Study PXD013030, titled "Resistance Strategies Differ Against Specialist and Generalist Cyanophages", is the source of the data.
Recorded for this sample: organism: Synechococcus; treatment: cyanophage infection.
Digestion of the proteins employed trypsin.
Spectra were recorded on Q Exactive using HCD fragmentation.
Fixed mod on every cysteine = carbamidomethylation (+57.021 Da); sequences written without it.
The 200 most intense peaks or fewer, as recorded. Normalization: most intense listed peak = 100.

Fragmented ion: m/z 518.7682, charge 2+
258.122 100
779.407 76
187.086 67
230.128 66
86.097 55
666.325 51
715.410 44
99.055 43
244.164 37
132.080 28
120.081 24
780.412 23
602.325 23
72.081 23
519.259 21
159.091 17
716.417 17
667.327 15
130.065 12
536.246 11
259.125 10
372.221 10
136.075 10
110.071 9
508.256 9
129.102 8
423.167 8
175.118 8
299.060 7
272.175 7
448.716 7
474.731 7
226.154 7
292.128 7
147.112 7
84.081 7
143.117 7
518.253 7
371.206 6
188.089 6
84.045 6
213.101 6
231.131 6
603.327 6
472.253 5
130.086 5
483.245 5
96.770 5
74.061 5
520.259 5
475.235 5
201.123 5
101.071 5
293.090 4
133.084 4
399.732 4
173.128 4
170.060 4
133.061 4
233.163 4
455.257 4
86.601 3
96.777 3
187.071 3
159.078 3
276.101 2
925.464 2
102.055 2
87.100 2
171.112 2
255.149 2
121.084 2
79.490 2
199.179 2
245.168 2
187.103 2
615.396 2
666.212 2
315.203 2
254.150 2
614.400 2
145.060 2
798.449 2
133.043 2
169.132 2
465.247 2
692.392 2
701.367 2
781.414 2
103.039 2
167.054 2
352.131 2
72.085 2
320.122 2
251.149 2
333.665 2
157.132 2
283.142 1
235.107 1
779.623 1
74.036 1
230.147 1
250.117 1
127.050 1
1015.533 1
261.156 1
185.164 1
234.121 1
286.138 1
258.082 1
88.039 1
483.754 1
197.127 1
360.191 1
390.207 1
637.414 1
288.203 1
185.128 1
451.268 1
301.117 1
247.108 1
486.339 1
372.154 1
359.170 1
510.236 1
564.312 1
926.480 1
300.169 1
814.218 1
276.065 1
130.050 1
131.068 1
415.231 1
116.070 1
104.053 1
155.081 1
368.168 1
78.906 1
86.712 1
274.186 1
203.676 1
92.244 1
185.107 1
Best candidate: AWLFM(+15.99)GAPK
Confidence: 99%
Not ruled out: none close
Molecular formula: C50H73N11O11S
Calculated mass: 1035.5212 Da
Backbone bonds with an ion: 7 of 8
Order not shown by the fragments: F4-M5
Interpreted peaks:
m/z 84.081: immonium K-NH3
m/z 86.097: immonium L/I
m/z 87.100: immonium L/I+i
m/z 104.053: immonium M
m/z 120.081: immonium F
m/z 121.084: immonium F+i
m/z 129.102: y1-H2O
m/z 130.086: y1-NH3
m/z 147.112: y1
m/z 159.091: immonium W
m/z 226.154: y2-H2O
m/z 230.128: a2
m/z 231.131: a2+i
m/z 233.163: int LF-CO
m/z 244.164: y2
m/z 245.168: y2+i
m/z 258.122: b2
m/z 259.125: b2+i
m/z 261.156: int LF
m/z 272.175: int WL-CO
m/z 276.101: int M(+15.99)GA
m/z 300.169: int WL
m/z 315.203: y3
m/z 333.665: y6^2
m/z 352.131: int FM(+15.99)G
m/z 371.206: b3
m/z 372.221: y4
m/z 390.207: y7^2
m/z 423.167: int FM(+15.99)GA
m/z 455.257: y5-CH4SO
m/z 474.731: y8-NH3^2
m/z 475.235: y8-NH3^2+i
m/z 483.245: y8^2
m/z 602.325: y6-CH4SO
m/z 603.327: y6-CH4SO+i
m/z 666.325: y6
m/z 667.327: y6+i
m/z 715.410: y7-CH4SO
m/z 716.417: y7-CH4SO+i
m/z 779.407: y7
m/z 780.412: y7+i
m/z 781.414: y7+2i